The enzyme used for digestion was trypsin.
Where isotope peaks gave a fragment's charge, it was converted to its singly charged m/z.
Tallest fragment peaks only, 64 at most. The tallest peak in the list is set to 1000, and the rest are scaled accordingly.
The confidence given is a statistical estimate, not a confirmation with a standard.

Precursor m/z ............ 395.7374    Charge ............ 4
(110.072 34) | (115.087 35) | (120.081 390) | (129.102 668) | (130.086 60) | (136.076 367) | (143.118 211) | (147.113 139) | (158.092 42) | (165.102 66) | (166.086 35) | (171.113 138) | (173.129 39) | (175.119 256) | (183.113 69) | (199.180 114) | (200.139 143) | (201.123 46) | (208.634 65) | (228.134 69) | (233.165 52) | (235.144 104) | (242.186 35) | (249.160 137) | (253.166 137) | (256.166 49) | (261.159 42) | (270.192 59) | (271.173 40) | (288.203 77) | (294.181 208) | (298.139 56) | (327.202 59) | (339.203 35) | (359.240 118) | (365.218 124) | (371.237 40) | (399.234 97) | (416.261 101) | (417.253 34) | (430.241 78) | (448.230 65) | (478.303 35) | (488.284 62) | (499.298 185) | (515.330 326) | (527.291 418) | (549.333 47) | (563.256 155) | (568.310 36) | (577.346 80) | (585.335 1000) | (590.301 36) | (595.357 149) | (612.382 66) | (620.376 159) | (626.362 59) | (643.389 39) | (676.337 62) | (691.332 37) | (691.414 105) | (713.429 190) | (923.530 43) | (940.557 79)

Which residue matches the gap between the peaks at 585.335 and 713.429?
The step is 128.094; lysine (K) has residue mass 128.095 and matches it.

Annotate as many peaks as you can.
175.119: y1 +R
288.203: y2 +L
359.240: y3 +A
488.284: y4 +E
585.335: y5 +P
713.429: y6 +K
940.557: y8 +NL
270.192: b2 +LR
399.234: b3 +E
527.291: b4 +Q
158.092: y1-NH3
271.173: y2-NH3
568.310: y5-NH3
923.530: y8-NH3
253.166: b2-NH3
371.237: a3
499.298: a4
298.139: internal PEA

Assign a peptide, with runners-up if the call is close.
1. LREQLNLKPEALR - 0.99

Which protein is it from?
Methionine--tRNA ligase, cytoplasmic (LOC118279867, A0A9R0E3E4, Spodoptera frugiperda), residues 762 to 774.

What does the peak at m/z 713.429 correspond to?
m/z: 713.429 | Ion: y6 | Description: the last 6 residues (KPEALR), charge 1+

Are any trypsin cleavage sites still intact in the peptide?
n = 1; after R2.